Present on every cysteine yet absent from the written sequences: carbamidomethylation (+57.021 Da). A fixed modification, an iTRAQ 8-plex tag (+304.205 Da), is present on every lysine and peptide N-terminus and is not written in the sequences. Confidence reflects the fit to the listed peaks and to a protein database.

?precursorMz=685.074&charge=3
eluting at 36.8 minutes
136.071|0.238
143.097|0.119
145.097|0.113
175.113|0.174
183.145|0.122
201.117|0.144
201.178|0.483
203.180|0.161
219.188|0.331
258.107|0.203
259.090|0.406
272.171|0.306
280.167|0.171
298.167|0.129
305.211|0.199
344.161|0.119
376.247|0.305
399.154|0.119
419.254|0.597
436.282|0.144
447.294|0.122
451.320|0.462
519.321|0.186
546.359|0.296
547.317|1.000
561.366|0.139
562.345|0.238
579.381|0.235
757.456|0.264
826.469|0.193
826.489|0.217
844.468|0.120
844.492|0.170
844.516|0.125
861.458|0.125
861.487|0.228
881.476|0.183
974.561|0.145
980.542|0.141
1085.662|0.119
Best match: NQPLSIQEFLQK (0.99)
Chemical formula: C79[13C]14H153N23[15N]2O26 | Calculated monoisotopic mass: 2052.1829 Da | Share of listed intensity explained: 35% | Cleavages seen: 6 of 11 | Species: Arachis hypogaea | Measured neutral mass: 2052.200 Da
What each peak is:
451.320,y1
579.381,y2
419.254,b1
547.317,b2
757.456,b4
844.492,b5
561.366,y2-18
826.469,b5-18
519.321,a2

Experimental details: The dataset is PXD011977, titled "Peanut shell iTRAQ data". The sample is from Arachis hypogaea. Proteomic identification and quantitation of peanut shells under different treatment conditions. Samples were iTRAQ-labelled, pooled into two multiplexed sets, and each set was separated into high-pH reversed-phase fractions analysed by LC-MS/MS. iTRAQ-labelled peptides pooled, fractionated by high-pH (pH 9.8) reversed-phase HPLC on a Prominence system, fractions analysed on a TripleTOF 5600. For digestion, trypsin was used. Instrument | TripleTOF 5600.